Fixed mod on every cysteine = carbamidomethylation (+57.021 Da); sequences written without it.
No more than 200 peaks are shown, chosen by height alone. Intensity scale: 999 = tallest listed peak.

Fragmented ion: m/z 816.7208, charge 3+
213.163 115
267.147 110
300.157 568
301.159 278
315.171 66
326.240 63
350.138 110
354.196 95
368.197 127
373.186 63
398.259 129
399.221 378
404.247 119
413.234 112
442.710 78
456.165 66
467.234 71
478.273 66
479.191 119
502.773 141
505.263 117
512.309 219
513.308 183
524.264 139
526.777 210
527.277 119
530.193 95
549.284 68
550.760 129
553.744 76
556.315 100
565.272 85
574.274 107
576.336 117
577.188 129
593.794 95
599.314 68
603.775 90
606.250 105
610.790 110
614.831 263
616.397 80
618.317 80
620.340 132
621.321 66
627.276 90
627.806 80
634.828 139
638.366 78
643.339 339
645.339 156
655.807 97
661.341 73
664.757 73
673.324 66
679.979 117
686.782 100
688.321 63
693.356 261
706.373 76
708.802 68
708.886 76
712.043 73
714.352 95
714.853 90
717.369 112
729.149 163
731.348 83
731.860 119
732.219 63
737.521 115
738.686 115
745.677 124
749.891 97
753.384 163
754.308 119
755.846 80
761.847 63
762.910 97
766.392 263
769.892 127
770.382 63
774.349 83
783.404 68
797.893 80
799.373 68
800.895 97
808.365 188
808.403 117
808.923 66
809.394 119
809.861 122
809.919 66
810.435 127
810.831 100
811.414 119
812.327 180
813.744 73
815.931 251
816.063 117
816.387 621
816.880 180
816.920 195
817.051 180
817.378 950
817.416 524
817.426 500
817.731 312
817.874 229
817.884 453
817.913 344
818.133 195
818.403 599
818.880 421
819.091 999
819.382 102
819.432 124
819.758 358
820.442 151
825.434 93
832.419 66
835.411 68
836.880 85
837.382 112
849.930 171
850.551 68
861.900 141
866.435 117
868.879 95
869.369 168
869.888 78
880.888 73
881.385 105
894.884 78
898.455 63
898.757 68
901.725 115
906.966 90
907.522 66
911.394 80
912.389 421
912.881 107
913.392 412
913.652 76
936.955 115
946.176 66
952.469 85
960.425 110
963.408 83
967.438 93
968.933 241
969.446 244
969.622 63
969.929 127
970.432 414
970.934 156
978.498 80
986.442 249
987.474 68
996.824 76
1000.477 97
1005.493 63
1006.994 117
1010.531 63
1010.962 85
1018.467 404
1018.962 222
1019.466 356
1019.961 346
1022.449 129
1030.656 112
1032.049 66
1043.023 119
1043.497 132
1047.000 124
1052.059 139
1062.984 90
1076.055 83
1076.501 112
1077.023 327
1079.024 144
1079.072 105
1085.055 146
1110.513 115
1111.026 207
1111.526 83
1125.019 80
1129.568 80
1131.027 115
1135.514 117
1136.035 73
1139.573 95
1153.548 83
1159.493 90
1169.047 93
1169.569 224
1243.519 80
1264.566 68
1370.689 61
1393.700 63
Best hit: IDAIVISTQHDDFDEEAAM[Oxidation]LAK
Confidence: fairly high
Molecular formula: C105H166N26O39S; Monoisotopic mass: 2447.1526 Da; Matched intensity: 12%; Bond coverage: 9 of 21; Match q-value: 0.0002; From protein: S-adenosylmethionine synthase (metK, A0A444W366); Residues: 182-203; Measured neutral mass: 2447.141 Da; Residues whose order the peaks leave open: I1-D2, T8-Q9, H10-E16, M19-K22
What each peak is: 300.157: b3, 413.234: b4, 478.273: y4, 512.309: b5, 620.340: y6, 754.308: y13^2, 836.880: y15-CH4SO^2, 837.382: y15-CH4SO^2 isotope, 868.879: y15^2, 912.389: y16^2, 960.425: y17-NH3^2, 968.933: y17^2, 1018.467: y18^2, 1018.962: y18^2 isotope, 1019.466: y18^2 2nd isotope, 1019.961: y18^2 3rd isotope, 1110.513: y20^2

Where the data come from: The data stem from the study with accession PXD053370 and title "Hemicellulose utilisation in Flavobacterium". Sample source (organism): Flavobacterium sp. F52. The sample: strain: DSM2064 (UW101); material: whole cells; medium: minimal A medium with glucose. The sample was digested using trypsin. The peptides were measured on Orbitrap Fusion.